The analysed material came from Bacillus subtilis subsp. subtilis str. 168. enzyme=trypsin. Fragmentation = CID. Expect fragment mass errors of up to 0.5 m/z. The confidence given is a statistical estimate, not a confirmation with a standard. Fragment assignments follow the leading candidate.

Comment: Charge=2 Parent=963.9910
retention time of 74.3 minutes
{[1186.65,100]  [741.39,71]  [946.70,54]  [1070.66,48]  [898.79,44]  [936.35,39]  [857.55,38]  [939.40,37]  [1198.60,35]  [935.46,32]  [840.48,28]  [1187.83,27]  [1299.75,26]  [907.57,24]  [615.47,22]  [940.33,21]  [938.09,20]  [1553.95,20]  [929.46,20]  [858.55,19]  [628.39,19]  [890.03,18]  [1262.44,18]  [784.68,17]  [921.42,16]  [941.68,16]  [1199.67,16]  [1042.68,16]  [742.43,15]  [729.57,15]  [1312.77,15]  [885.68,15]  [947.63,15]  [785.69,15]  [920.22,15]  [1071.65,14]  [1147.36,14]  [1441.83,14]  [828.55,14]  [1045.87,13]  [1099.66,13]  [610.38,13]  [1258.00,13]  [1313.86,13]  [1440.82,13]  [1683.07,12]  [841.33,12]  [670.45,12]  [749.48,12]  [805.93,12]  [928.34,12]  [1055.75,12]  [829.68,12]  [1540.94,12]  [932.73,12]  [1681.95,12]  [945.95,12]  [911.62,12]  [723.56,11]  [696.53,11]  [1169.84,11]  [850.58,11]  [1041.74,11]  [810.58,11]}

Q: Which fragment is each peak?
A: 615.47 (y5) | 729.57 (y6) | 857.55 (y7) | 1099.66 (y9) | 1186.65 (y10) | 1299.75 (y11) | 1540.94 (y13) | 628.39 (b6) | 741.39 (b7) | 828.55 (b8) | 1070.66 (b10) | 1198.60 (b11) | 1312.77 (b12) | 1440.82 (b13) | 1553.95 (b14) | 1681.95 (b15) | 840.48 (y7-NH3) | 610.38 (b6-H2O) | 810.58 (b8-H2O) | 742.43 (b7 isotope) | 841.33 (y7-NH3 isotope) | 858.55 (y7 isotope) | 1071.65 (b10 isotope) | 1187.83 (y10 isotope) | 1199.67 (b11 isotope) | 1313.86 (b12 isotope) | 1441.83 (b13 isotope) | 1683.07 (b15 isotope)

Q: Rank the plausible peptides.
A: EGAEQIISEIQNQLQNL
Certainty: 0.99

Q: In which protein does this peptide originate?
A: Transition state regulatory protein AbrB (abrB, P08874), residues 79 to 95.

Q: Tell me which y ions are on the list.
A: y5, y6, y7, y9, y10, y11 and y13.

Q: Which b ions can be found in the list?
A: b6, b7, b8, b10, b11, b12, b13, b14 and b15.